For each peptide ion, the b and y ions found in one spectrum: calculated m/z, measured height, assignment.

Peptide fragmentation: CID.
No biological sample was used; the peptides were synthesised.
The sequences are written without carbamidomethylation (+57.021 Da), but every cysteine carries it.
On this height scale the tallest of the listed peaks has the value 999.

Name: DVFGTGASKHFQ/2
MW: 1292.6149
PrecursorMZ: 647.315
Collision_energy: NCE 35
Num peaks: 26
215.103 77 b2
294.145 225 y2
359.188 6 y6++
362.171 68 b3
387.698 23 y7++
419.193 74 b4
431.204 240 y3
432.217 38 b9++
438.222 60 y8++
466.733 186 y9++
500.746 262 b10++
520.240 67 b5
540.267 999 y10++
559.299 130 y4
574.280 701 b11++
577.262 23 b6
589.801 403 y11++
717.368 204 y6
735.331 30 b8
774.389 588 y7
863.426 37 b9
875.437 221 y8
932.458 462 y9
1000.485 56 b10
1079.527 170 y10
1147.553 145 b11

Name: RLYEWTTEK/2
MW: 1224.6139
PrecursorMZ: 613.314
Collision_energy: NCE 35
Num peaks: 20
270.192 50 b2
276.155 172 y2
374.692 67 b5++
377.203 309 y3
397.190 2 y6++
425.216 42 b6++
433.256 88 b3
475.740 11 b7++
478.251 178 y4
535.264 24 y8++
540.261 11 b8++
562.298 847 b4
664.330 486 y5
748.378 537 b5
793.373 52 y6
849.425 507 b6
950.473 483 b7
956.436 103 y7
1069.520 107 y8
1079.516 999 b8

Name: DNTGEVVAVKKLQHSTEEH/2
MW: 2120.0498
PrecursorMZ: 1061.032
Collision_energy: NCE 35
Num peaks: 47
331.125 1 b3
388.146 1 b4
414.162 14 y3
507.267 4 b10++
515.210 48 y4
517.189 25 b5
571.314 29 b11++
602.242 117 y5
616.257 41 b6
618.820 3 y10++
627.856 1 b12++
668.354 13 y11++
691.886 1 b13++
703.873 16 y12++
715.326 44 b7
739.301 195 y6
753.407 61 y13++
760.415 16 b14++
786.363 76 b8
802.941 71 y14++
854.455 25 b16++
867.359 111 y7
867.463 111 y15++
885.431 81 b9
895.973 63 y16++
918.976 122 b17++
946.497 96 y17++
980.443 230 y8
983.497 999 b18++
1003.519 615 y18++
1013.526 15 b10
1108.538 310 y9
1141.621 126 b11
1236.633 429 y10
1254.705 122 b12
1335.702 175 y11
1382.764 187 b13
1406.739 301 y12
1505.807 136 y13
1519.823 148 b14
1604.875 26 y14
1606.855 54 b15
1707.902 26 b16
1733.918 3 y15
1790.940 5 y16
1836.945 54 b17
1965.988 36 b18

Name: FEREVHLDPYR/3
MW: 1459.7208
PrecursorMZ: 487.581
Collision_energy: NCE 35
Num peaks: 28
175.119 41 y1
218.121 16 y3++
277.118 10 b2
281.635 1 b4++
331.169 2 b5++
332.177 11 y5++
338.182 11 y2
399.698 689 b6++
400.706 179 y6++
433.219 31 b3
435.235 999 y3
450.240 319 y7++
456.240 192 b7++
513.754 638 b8++
550.262 277 y4
562.262 360 b4
562.280 360 b9++
592.812 22 y9++
643.812 30 b10++
657.333 17 y10++
661.330 157 b5
663.346 401 y5
798.389 120 b6
800.405 23 y6
899.473 1 y7
911.473 4 b7
1026.500 14 b8
1028.516 1 y8

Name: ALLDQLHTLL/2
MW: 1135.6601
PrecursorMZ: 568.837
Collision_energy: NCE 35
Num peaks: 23
185.128 155 b2
245.186 83 y2
298.213 108 b3
346.234 39 y3
362.721 13 y6++
396.224 12 b7++
413.239 112 b4
420.235 19 y7++
446.748 198 b8++
476.777 644 y8++
483.293 302 y4
503.290 999 b9++
533.319 72 y9++
541.298 258 b5
596.377 175 y5
654.382 147 b6
724.435 162 y6
791.441 106 b7
839.462 496 y7
892.489 286 b8
952.546 524 y8
1005.573 319 b9
1065.630 1 y9

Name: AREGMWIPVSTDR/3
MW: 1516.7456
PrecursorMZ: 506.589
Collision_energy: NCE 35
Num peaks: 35
175.119 8 y1
179.098 1 b3++
196.100 1 y3++
207.608 1 b4++
228.146 16 b2
239.616 3 y4++
273.129 2 b5++
289.151 1 y5++
290.146 3 y2
337.677 999 y6++
357.188 4 b3
366.168 20 b6++
391.194 24 y3
394.219 29 y7++
414.210 80 b4
422.710 488 b7++
471.237 56 b8++
478.226 115 y4
487.259 31 y8++
520.771 38 b9++
545.250 6 b5
564.287 41 b10++
577.294 31 y5
581.290 6 y10++
614.811 4 b11++
645.811 25 y11++
672.324 3 b12++
674.347 615 y6
723.862 4 y12++
731.329 86 b6
787.431 4 y7
844.413 367 b7
941.466 1 b8
973.510 1 y8
1040.535 1 b9

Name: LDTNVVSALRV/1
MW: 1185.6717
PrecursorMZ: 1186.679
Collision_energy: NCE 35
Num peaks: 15
387.271 1 y3
444.209 1 b4
458.309 8 y4
543.277 12 b5
545.341 6 y5
642.346 5 b6
644.409 12 y6
729.378 2 b7
743.477 20 y7
800.415 8 b8
857.520 61 y8
913.499 9 b9
958.568 999 y9
1069.600 256 b10
1073.595 7 y10

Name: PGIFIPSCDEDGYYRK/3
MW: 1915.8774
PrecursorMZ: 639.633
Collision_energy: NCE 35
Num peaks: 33
268.166 73 b3
303.214 4 y2
315.174 6 y4++
343.685 97 y5++
401.198 15 y6++
415.234 113 b4
465.719 67 y7++
466.277 67 y3
523.233 15 y8++
528.318 152 b5
625.371 18 b6
629.341 13 y4
646.764 9 y10++
686.362 115 y5
695.291 999 y11++
712.403 1 b7
751.833 312 y12++
801.389 22 y6
825.367 663 y13++
872.433 16 b8
881.909 256 y14++
885.893 43 b15++
910.420 309 y15++
930.432 32 y7
987.460 16 b9
1045.458 12 y8
1116.503 7 b10
1205.489 5 y9
1231.530 23 b11
1288.551 3 b12
1292.521 3 y10
1389.574 15 y11
1451.615 1 b13